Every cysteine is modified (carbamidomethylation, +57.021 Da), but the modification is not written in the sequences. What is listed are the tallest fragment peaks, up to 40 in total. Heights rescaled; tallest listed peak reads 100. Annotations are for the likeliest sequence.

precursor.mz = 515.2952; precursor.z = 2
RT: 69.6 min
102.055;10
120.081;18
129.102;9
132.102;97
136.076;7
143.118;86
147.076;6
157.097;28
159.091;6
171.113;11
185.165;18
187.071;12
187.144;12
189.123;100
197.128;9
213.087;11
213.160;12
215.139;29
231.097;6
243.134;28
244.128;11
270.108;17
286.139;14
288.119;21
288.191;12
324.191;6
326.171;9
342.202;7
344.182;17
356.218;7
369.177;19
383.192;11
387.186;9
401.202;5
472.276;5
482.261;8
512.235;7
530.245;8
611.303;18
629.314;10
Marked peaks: 102.055 -> immonium E, 129.102 -> a2, 132.102 -> y1, 157.097 -> b2, 171.113 -> y2-H2O, 185.165 -> internal-IV-CO, 187.071 -> internal-GE, 187.144 -> internal-TI-CO, 189.123 -> y2, 197.128 -> internal-TI-H2O, 213.087 -> internal-ET-H2O, 213.160 -> internal-IV, 215.139 -> internal-TI, 231.097 -> internal-ET, 243.134 -> internal-IE, 270.108 -> internal-GET-H2O, 286.139 -> b3, 288.119 -> internal-GET, 288.191 -> y3, 324.191 -> internal-EIV-H2O, 326.171 -> internal-ETI-H2O, 342.202 -> internal-EIV, 344.182 -> internal-ETI, 356.218 -> internal-IEI, 369.177 -> b4-H2O, 387.186 -> b4, 401.202 -> internal-GETI, 482.261 -> b5-H2O, 611.303 -> b6-H2O, 629.314 -> b6
Match: VGETIEIVGL (confidence 99%)
Mods: none
Cleavages seen: 7 of 9
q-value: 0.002
Taxon: Synechococcus elongatus
Measured neutral mass: 1028.576 Da
Specificity: one end was not made by the enzyme
Residues the ladder does not order: V1-G2, I5-E6

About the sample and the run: Origin (species): Synechococcus elongatus PCC 7942 = FACHB-805. Sample details: strain: PCC 7942; material: isolated thylakoid membranes; genotype: wild type; medium: BG11; treatment: growth light (40 µmol photons m-2 s-1); time: 14 days. Digestion was done with trypsin. Measured on Q Exactive.